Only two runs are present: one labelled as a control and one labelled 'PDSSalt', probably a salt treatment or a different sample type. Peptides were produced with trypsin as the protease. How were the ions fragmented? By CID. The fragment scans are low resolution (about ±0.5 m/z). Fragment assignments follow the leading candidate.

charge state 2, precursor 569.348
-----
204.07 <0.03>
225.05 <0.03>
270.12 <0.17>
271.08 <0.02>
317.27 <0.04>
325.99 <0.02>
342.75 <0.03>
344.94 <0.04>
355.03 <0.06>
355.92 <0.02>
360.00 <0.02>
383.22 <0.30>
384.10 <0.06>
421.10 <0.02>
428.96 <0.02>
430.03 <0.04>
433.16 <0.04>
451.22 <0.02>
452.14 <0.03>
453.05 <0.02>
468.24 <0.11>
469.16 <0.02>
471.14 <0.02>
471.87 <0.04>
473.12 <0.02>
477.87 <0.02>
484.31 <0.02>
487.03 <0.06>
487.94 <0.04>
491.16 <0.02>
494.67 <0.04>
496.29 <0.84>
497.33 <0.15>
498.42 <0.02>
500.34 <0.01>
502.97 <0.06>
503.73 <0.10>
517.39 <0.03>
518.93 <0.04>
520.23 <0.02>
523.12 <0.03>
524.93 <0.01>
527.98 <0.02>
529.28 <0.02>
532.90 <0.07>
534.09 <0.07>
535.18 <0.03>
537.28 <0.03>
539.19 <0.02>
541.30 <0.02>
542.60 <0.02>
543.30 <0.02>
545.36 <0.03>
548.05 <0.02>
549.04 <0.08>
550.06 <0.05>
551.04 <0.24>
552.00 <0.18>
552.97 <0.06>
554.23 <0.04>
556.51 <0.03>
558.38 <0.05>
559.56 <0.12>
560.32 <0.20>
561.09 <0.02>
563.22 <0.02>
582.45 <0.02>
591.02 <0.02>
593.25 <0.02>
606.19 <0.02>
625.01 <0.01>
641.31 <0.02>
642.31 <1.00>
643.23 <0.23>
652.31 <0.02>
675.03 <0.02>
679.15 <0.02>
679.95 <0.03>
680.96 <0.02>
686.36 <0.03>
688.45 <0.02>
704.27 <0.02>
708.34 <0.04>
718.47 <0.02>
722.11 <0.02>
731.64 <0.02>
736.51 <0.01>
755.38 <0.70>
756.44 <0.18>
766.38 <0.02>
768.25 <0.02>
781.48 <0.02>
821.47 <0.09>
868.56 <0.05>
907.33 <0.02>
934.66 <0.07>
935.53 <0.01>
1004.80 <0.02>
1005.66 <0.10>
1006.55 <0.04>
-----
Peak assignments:
y6+ 642.31
b5+ 496.29
y7+ 755.38
b4+ 383.22
y6+ isotope 643.23
precursor-H2O++ 560.32
y7+ isotope 756.44
b3+ 270.12
b5+ isotope 497.33
b10+ 1005.66
b8+ 821.47
b9+ 934.66
b4+ isotope 384.10
y8+ 868.56
b10+ isotope 1006.55
y3+ 317.27
b7+ 708.34
y2+ 204.07
b9+ isotope 935.53
Candidate: GVLILPDILAN
Conf.: 0.99
Could also be: none
Calculated monoisotopic mass: 1136.6805 Da
Explained intensity: 60%
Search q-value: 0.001